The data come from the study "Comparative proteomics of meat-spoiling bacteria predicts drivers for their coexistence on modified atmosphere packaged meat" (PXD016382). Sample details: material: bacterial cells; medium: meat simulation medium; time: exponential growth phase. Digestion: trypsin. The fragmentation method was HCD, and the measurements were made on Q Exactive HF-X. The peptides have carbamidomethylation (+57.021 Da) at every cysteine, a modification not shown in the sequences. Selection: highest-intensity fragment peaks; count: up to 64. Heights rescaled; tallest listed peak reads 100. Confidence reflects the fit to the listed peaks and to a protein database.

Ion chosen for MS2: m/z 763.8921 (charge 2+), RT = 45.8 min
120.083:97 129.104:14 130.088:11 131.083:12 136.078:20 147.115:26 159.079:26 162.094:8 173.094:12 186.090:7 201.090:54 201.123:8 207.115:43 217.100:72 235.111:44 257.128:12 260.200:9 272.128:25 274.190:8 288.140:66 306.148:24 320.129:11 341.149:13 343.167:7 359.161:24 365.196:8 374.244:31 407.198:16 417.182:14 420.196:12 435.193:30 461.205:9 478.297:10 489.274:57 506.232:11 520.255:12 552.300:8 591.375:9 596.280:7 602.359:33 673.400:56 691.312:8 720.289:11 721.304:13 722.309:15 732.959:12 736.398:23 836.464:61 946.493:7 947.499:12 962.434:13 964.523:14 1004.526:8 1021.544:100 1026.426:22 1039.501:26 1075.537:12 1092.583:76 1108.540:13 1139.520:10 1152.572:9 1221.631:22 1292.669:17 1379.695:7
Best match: FSAEAGQYAIDNIK (near certain, 99%)
PTMs: none
Calculated monoisotopic mass: 1525.7413 Da
Error: +18.6 ppm
Intensity explained: 80%
Bond coverage: 13 of 13
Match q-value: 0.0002
Taxon: Carnobacterium divergens
Matched peaks:
y1 147.115
y2 260.200
y3 374.244
y4 489.274
y5 602.359
y6 673.400
y7 836.464
y8 964.523
y9 1021.544
y10 1092.583
y11 1221.631
y12 1292.669
y13 1379.695
b2 235.111
b3 306.148
b4 435.193
b5 506.232
b7 691.312
y1-H2O 129.104
y1-NH3 130.088
y8-NH3 947.499
y9-NH3 1004.526
b2-H2O 217.100
b3-H2O 288.140
b4-H2O 417.182
a2 207.115
a4 407.198
int. SA-CO 131.083
int. SA 159.079
int. AE-CO 173.094
int. GQ 186.090
int. AE 201.090
int. AGQ 257.128
int. AEA 272.128
int. IDN 343.167
int. SAEA 359.161
int. AGQY 420.196
imm F 120.083
imm Y 136.078
Further peaks fit a co-eluting peptide: NIHIIEGM[Oxidation]DILGGSNDGSGTM[Oxidation]K/3 at m/z 764.37, with b3 365.196, y6 596.280, y11 1026.426, b9 1039.501, y12 1139.520